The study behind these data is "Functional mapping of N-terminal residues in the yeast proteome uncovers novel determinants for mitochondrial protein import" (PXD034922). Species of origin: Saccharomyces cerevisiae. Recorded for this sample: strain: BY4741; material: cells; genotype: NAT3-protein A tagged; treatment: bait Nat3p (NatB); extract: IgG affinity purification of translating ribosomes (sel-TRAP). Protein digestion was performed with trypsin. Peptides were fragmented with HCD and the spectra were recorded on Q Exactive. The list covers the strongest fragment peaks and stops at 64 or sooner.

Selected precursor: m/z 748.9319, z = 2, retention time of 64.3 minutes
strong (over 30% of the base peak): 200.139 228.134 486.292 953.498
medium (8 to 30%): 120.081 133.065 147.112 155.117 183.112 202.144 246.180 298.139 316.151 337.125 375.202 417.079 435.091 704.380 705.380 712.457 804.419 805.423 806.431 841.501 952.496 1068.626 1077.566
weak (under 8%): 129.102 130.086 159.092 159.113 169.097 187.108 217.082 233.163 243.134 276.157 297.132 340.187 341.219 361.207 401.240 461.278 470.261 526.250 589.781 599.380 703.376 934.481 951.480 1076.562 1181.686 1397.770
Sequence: VSEINLEIIPIEK
Probability: 0.99
Theoretical neutral mass: 1495.8498 Da | Error: -0.3 ppm | Share of listed intensity explained: 25% | Bond coverage: 10 of 12 | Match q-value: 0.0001
Ion assignments: 129.102 [y1-H2O]; 130.086 [y1-NH3]; 147.112 [y1]; 159.113 [a2]; 169.097 [b2-H2O]; 187.108 [b2]; 276.157 [y2]; 298.139 [b3-H2O]; 316.151 [b3]; 340.187 [internal PIE]; 341.219 [internal INL]; 470.261 [internal EINL]; 486.292 [y4]; 526.250 [b5-NH3]; 599.380 [y5]; 712.457 [y6]; 841.501 [y7]; 1068.626 [y9]; 1397.770 [y12]